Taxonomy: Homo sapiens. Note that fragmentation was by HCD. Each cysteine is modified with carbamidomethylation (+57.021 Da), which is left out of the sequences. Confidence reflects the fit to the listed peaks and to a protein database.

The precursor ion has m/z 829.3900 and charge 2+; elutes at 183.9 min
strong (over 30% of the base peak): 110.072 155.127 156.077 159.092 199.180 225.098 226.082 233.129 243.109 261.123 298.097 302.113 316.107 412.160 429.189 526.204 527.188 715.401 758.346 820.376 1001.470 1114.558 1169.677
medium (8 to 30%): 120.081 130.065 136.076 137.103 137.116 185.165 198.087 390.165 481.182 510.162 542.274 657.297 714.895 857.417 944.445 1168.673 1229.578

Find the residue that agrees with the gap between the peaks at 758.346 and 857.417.
The separation is 99.071, consistent with valine (V) at residue mass 99.068.

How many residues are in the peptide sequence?
The peptide is 14 residues long.

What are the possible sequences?
QNWDLGSVTDILCH (almost certain, 99%)

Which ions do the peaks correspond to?
m/z 110.072: imm(H)
m/z 156.077: y(1)
m/z 159.092: imm(W)
m/z 225.098: b(2)-H2O
m/z 226.082: b(2)-NH3
m/z 243.109: b(2)
m/z 298.097: y(2)-H2O
m/z 302.113: internal WD
m/z 316.107: y(2)
m/z 412.160: b(3)-NH3
m/z 429.189: b(3)
m/z 526.204: b(4)-H2O
m/z 527.188: b(4)-NH3
m/z 542.274: y(4)
m/z 657.297: b(5)
m/z 758.346: y(6)
m/z 820.376: p-H2O^2
m/z 857.417: y(7)
m/z 944.445: y(8)
m/z 1001.470: b(9)
m/z 1114.558: y(10)
m/z 1229.578: b(11)

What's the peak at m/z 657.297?
The peak at m/z 657.297 is the ion b(5), which here means the first 5 residues (QNWDL), charge 1+.

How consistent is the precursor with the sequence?
Theoretical m/z 829.3856; mass error +5.3 ppm.